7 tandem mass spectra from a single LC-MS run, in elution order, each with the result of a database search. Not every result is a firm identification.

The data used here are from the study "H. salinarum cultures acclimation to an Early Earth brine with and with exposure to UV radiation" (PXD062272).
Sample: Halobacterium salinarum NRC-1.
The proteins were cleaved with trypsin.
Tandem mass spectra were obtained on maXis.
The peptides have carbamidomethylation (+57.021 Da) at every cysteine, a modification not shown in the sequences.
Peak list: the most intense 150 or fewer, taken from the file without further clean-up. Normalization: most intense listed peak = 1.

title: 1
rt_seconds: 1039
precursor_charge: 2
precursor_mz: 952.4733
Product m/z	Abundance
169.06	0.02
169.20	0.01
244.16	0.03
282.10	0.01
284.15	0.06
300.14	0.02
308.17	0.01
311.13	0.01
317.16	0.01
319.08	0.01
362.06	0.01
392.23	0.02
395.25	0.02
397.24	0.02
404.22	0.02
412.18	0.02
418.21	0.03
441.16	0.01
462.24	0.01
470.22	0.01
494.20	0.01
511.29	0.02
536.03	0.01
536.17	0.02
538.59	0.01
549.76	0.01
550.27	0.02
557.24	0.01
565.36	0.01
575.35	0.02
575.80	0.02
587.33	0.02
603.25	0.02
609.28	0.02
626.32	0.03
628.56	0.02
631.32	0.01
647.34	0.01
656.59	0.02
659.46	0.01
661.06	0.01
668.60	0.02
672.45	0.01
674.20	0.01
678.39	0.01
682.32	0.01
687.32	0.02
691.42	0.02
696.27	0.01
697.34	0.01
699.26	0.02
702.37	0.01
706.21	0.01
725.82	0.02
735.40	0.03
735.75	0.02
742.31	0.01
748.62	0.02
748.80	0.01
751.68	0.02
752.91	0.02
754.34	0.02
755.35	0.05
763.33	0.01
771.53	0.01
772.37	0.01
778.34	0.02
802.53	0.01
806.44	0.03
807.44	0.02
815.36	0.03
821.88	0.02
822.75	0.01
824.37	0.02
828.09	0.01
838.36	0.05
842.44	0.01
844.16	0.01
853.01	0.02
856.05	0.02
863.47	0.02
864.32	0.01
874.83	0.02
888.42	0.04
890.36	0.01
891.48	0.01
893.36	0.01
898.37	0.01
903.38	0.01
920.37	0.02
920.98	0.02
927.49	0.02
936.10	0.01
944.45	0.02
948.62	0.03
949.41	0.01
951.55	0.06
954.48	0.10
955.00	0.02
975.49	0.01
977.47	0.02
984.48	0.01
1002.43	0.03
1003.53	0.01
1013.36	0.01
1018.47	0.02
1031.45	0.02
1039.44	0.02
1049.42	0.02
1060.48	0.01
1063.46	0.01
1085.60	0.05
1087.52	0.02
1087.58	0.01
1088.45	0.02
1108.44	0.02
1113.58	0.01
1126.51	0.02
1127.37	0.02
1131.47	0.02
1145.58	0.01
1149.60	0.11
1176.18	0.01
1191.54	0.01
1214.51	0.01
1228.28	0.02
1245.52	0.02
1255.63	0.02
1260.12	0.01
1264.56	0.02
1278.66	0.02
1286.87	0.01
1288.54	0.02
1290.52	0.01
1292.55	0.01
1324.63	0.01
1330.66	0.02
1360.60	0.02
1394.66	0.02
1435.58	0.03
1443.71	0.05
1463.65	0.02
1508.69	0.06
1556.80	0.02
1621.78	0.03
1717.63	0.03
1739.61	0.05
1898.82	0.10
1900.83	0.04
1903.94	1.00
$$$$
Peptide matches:
  SPVLNDEPVM(ox)AFASSVPK (high, 90%)
Fragment matches: 244.16 y2+ +PK | 735.40 y7+ | 806.44 y8+ +A | 1149.60 y11+ +PVM(ox) | 1278.66 y12+ +E | 697.34 y13++ +D | 754.34 y14++ +N | 284.15 b3+ +SPV | 397.24 b4+ +L | 511.29 b5+ +N | 626.32 b6+ +D | 755.35 b7+ +E | 1085.60 y11-CH4SO+ | 609.28 b6-NH3+ | 1903.94 precursor+ | 807.44 y8+ 13C

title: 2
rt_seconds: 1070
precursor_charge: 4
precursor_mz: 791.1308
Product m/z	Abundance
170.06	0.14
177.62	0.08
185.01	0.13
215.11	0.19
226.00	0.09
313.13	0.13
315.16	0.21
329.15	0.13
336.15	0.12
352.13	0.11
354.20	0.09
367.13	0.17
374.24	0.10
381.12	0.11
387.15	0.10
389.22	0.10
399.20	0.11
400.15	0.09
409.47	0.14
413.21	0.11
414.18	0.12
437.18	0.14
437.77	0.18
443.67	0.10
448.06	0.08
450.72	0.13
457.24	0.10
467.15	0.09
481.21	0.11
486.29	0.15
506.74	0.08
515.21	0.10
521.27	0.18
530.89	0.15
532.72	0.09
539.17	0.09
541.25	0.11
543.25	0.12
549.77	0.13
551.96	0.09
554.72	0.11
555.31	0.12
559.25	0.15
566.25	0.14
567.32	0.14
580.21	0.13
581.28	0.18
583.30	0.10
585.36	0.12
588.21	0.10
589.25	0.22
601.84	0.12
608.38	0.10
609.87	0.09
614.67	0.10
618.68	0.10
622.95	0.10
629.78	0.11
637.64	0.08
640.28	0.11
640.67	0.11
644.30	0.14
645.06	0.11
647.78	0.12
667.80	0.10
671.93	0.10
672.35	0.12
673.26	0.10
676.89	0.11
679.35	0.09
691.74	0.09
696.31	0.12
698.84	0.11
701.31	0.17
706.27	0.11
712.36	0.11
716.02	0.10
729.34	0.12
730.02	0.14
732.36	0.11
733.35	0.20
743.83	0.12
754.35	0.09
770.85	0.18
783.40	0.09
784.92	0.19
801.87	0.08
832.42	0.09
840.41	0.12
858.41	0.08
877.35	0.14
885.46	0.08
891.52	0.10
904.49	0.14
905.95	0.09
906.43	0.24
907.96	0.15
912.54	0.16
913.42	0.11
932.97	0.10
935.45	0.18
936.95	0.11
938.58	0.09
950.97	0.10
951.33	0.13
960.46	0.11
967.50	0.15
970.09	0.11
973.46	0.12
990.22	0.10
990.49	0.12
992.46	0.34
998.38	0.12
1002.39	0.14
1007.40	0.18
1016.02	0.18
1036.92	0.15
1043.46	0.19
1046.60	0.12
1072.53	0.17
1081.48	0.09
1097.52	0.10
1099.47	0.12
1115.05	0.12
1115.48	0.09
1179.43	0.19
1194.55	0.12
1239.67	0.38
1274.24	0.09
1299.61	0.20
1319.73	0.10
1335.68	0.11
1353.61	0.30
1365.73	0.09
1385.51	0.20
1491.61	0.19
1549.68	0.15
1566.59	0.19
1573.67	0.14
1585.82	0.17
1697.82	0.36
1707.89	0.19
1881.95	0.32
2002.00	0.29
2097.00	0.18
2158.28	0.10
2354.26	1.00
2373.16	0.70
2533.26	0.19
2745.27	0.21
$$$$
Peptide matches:
  LAESTNSTNQSFAISTLGIEHEVDENGAVK (low, 60%)
  another sequence or form (low, 40%)
Fragment matches: 374.24 y4+ | 960.46 y9+ | 1097.52 y10+ +H | 698.84 y13++ +GIE | 1697.82 y16+ +STL | 1881.95 y18+ +AI | 840.41 y16-H2O++ | 1115.48 b11-H2O+

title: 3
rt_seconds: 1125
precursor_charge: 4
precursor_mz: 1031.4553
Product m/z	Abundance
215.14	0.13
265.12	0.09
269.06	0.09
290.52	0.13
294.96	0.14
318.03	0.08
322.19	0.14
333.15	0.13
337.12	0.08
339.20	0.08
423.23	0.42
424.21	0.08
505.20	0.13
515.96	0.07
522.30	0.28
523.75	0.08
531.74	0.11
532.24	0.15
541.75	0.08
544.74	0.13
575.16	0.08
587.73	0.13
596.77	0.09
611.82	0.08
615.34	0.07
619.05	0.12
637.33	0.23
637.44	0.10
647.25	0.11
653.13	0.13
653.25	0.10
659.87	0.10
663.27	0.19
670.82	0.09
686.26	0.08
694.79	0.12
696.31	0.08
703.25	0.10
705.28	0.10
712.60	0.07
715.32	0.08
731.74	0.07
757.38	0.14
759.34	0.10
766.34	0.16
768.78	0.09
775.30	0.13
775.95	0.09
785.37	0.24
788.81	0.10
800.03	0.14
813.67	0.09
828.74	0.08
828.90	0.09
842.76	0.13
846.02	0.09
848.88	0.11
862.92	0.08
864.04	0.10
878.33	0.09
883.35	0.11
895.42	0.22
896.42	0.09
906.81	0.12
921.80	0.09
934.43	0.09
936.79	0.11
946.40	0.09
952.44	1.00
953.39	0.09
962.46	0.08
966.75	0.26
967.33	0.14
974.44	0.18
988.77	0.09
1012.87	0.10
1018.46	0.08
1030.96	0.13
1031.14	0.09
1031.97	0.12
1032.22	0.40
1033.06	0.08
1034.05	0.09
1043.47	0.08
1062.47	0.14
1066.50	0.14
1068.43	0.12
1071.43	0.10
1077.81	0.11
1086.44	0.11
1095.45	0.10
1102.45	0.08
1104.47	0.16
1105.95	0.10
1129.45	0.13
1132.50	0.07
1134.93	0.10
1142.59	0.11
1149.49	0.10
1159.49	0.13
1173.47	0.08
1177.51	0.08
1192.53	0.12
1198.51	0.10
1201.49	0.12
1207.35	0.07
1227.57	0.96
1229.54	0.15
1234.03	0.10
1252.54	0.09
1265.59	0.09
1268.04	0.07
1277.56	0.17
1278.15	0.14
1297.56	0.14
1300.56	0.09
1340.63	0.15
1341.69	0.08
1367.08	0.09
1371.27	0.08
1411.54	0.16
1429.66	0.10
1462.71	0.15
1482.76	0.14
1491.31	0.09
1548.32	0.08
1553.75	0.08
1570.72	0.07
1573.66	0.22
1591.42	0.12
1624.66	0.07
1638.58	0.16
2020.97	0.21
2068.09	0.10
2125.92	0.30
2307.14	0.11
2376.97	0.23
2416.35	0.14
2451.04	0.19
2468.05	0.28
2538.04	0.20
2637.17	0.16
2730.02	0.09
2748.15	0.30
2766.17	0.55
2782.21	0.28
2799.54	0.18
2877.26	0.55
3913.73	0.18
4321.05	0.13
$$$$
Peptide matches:
  FNENTNYTYSTASEDGKTEGSVASGATIFQGEEDVTFR (high, 90%)
Fragment matches: 322.19 y2+ +FR | 423.23 y3+ +T | 522.30 y4+ +V | 637.33 y5+ +D | 895.42 y7+ +EE | 952.44 y8+ +G | 1227.57 y10+ +FQ | 1340.63 y11+ +I | 670.82 y11++ | 785.37 y14++ +GAT | 828.90 y15++ +S | 505.20 b4+ | 883.35 b7+ +TNY | 1198.51 b22++ | 1234.03 b23++ +A | 1277.56 b24++ +S | 934.43 y8-H2O+ | 1062.47 y9-H2O+ | 531.74 y9-H2O++ | 532.24 y9-NH3++ | 703.25 b6-NH3+ | 1129.45 b9-H2O+ | 953.39 b17-NH3++ | 1068.43 b19-NH3++ | 1297.56 b25-NH3++ | 2766.17 b27-NH3+ | 333.15 internal-FQG | 896.42 y7+ 13C

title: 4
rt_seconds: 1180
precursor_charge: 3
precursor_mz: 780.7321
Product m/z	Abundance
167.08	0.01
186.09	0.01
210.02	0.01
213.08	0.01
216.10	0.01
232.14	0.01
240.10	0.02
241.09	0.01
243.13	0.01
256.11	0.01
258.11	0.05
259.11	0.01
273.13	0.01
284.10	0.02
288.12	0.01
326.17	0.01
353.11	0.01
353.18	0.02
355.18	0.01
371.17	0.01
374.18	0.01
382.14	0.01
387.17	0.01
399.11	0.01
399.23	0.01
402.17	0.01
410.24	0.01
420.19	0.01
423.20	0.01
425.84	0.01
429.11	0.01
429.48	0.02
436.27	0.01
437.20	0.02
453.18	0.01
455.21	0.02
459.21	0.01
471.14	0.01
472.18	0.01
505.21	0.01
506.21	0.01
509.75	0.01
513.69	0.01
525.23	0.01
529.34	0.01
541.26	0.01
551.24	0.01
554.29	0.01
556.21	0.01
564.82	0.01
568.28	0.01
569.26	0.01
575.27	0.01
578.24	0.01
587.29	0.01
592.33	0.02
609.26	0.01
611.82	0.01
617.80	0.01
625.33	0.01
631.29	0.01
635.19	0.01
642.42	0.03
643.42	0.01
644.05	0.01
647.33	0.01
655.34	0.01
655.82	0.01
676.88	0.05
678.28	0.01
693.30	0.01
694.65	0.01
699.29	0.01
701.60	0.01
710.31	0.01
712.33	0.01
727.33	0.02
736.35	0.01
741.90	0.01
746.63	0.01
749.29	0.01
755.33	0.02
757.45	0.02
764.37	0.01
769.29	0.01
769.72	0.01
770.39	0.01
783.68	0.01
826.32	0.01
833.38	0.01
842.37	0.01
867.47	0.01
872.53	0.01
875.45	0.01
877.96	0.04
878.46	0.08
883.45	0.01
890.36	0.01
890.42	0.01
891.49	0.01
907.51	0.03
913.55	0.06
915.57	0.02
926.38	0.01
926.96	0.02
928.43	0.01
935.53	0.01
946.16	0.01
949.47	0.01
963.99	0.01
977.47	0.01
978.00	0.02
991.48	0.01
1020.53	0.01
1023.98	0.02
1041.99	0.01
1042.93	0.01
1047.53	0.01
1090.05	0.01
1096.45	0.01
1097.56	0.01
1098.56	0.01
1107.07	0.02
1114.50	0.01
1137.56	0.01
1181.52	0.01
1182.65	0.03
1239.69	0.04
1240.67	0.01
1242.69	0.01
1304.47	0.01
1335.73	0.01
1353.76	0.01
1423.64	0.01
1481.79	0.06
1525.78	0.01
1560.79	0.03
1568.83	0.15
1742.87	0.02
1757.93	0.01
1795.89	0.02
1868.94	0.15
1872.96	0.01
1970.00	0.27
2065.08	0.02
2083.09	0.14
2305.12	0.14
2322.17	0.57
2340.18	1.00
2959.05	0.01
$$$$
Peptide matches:
  QEITNWSELGGPDRDILALGR (very high, 99%)
Fragment matches: 232.14 y2+ +GR | 529.34 y5+ +LAL | 642.42 y6+ +I | 757.45 y7+ +D | 913.55 y8+ +R | 1182.65 y11+ +GPD | 1239.69 y12+ +G | 676.88 y13++ +L | 1481.79 y14+ +E | 1568.83 y15+ +S | 877.96 y16++ +W | 1868.94 y17+ +N | 1970.00 y18+ +T | 2083.09 y19+ +I | 258.11 b2+ +QE | 399.23 y4-NH3+ | 611.82 y12-NH3++ | 1335.73 y13-NH3+ | 2065.08 y19-H2O+ | 1097.56 y20-H2O++ | 240.10 b2-H2O+ | 353.18 b3-H2O+ | 455.21 b4-NH3+ | 568.28 b5-H2O+ | 569.26 b5-NH3+ | 755.33 b6-NH3+ | 842.37 b7-NH3+ | 2340.18 precursor+ | 259.11 b2+ 13C | 643.42 y6+ 13C | 878.46 y16++ 13C

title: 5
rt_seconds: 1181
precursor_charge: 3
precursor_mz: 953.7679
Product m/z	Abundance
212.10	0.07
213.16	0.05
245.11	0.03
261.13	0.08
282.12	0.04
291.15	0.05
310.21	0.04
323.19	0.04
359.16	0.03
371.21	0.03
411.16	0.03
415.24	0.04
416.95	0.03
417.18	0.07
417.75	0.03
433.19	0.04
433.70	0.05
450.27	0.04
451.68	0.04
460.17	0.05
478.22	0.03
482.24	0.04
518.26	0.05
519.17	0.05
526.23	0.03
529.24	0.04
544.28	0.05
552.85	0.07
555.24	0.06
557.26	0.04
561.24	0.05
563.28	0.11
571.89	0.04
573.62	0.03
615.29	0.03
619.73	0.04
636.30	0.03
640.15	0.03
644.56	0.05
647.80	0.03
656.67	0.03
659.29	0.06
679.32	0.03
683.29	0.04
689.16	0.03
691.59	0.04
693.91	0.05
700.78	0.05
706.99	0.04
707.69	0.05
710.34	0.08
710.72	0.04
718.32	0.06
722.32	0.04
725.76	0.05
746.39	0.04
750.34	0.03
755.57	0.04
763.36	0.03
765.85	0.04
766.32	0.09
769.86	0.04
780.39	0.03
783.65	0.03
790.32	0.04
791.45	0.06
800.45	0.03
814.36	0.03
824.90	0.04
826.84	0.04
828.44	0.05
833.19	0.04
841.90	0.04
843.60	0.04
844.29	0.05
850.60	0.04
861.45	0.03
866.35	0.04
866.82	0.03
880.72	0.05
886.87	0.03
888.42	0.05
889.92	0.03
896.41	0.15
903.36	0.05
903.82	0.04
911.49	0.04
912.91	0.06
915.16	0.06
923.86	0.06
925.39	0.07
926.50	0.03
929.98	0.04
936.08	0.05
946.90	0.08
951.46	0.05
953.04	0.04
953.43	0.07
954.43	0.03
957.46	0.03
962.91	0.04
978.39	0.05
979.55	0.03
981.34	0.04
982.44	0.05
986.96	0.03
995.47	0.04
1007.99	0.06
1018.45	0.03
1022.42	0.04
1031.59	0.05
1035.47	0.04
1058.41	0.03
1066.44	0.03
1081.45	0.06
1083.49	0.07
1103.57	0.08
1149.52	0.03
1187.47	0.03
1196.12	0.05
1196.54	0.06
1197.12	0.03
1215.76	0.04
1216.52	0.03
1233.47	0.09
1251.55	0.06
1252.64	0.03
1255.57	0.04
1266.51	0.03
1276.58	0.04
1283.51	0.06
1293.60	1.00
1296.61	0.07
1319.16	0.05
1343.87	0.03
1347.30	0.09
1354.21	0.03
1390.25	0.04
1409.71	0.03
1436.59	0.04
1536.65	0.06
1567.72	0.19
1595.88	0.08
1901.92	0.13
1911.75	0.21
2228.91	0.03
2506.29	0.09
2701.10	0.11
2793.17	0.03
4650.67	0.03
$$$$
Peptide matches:
  AVPYNTNQFSESDIPNSVDAFTTADR (high, 90%)
Fragment matches: 563.28 y5+ | 710.34 y6+ +F | 896.41 y8+ +DA | 995.47 y9+ +V | 1196.54 y11+ +NS | 1293.60 y12+ +P | 912.91 y17++ | 888.42 b8+ | 1035.47 b9+ +F | 1251.55 b11+ +SE | 763.36 y7-H2O+ | 1276.58 y12-NH3+ | 1149.52 y21-NH3++ | 1018.45 b9-NH3+ | 1436.59 b13-NH3+ | 718.32 internal-PYNTNQ

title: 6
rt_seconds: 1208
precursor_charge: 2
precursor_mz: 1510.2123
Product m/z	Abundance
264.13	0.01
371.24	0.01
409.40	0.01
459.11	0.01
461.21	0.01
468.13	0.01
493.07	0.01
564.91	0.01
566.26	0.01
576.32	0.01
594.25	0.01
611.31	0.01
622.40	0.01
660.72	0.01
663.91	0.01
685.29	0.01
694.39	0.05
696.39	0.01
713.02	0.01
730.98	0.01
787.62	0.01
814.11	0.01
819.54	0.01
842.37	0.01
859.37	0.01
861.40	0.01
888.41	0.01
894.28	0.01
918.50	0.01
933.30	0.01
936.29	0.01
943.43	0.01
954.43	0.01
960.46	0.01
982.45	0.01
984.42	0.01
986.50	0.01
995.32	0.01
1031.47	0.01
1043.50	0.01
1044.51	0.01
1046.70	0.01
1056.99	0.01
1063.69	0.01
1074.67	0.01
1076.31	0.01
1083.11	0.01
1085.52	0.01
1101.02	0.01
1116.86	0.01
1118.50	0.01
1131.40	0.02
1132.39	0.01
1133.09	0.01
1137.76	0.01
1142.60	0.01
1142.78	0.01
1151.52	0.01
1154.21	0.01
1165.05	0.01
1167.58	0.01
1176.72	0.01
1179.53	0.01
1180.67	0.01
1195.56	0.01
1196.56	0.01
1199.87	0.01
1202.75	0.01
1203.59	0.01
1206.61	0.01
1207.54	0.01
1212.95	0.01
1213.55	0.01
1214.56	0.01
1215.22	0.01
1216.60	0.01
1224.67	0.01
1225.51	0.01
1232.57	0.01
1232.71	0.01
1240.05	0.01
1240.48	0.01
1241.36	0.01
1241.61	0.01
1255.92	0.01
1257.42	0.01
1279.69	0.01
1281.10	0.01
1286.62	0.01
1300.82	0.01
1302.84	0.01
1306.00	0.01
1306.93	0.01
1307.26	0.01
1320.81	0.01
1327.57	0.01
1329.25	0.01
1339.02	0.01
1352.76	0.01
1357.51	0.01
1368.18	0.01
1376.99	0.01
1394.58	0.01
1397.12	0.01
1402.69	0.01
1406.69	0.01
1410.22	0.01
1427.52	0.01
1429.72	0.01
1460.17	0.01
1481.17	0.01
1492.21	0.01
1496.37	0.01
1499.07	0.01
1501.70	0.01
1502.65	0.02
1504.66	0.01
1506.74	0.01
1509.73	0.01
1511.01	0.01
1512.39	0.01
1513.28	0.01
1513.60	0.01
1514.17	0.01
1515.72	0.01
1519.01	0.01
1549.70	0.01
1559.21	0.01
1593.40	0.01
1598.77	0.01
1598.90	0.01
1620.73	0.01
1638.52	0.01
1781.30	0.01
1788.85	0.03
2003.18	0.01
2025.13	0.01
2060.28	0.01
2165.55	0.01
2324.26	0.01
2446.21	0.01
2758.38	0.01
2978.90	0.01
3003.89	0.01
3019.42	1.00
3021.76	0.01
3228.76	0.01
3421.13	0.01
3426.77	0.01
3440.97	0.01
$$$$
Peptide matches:
  NAQFPATETASLPADVAEYGYEPPEPVR (low, 60%)
  another sequence or form (low, 40%)
Fragment matches: 371.24 y3+ +PVR | 694.39 y6+ +PPE | 986.50 y8+ +YE | 1043.50 y9+ +G | 1406.69 y12+ +AEY | 1620.73 y14+ +DV | 1788.85 y16+ +PA | 461.21 b4+ | 1031.47 b10+ | 1118.50 b11+ +S | 842.37 b8-NH3+ | 943.43 b9-NH3+ | 1501.70 precursor-NH3++ | 3019.42 precursor+ | 1044.51 y9+ 13C

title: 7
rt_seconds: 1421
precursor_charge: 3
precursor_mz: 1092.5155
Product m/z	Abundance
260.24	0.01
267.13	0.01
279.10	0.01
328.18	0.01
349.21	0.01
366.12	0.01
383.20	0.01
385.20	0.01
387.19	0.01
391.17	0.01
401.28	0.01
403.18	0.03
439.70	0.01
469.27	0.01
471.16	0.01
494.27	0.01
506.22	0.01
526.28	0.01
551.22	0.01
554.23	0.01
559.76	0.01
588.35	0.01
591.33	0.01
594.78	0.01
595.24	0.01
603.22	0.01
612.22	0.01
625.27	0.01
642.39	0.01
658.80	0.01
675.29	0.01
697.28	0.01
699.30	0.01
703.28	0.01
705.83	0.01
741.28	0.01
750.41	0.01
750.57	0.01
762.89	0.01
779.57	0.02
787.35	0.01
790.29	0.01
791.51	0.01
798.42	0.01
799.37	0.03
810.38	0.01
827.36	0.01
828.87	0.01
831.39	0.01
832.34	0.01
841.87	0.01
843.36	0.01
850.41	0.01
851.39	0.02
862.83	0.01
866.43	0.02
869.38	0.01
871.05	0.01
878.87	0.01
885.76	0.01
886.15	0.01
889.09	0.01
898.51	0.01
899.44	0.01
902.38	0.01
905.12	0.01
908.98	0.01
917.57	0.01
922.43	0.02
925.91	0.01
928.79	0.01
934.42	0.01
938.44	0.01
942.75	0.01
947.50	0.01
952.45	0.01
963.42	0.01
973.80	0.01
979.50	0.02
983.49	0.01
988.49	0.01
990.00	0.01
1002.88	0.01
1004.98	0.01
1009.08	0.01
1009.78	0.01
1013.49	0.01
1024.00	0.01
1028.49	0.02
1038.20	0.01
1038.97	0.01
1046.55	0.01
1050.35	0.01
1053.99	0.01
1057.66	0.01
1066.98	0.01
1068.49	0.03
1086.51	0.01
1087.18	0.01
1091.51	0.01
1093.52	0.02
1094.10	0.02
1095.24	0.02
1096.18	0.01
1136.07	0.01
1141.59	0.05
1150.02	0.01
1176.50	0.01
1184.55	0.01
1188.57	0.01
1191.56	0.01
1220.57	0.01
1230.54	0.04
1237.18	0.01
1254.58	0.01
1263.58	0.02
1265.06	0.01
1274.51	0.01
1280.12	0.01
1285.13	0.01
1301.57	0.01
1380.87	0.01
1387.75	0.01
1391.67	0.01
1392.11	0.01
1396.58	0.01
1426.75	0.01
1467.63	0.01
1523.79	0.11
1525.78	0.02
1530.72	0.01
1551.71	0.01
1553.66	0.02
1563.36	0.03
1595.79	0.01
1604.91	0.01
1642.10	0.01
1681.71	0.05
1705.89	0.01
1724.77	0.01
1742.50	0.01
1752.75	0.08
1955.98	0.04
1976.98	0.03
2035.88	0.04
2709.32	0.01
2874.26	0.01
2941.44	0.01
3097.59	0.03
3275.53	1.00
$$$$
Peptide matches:
  (pyro)-QQYYHQASQIAHDQAPWVYLDYADLIR (high, 90%)
Fragment matches: 401.28 y3+ +LIR | 750.41 y6+ +YAD | 1141.59 y9+ +YLD | 1426.75 y11+ +WV | 1523.79 y12+ +P | 703.28 b5+ | 902.38 b7+ +QA | 1230.54 b10+ +SQI | 1301.57 b11+ +A | 1553.66 b13+ +HD | 1681.71 b14+ +Q | 1752.75 b15+ +A | 2035.88 b17+ +PW | 1263.58 b21++ | 832.34 b14-H2O++ | 1724.77 a15+ | 1086.51 precursor-H2O+++ | 3275.53 precursor+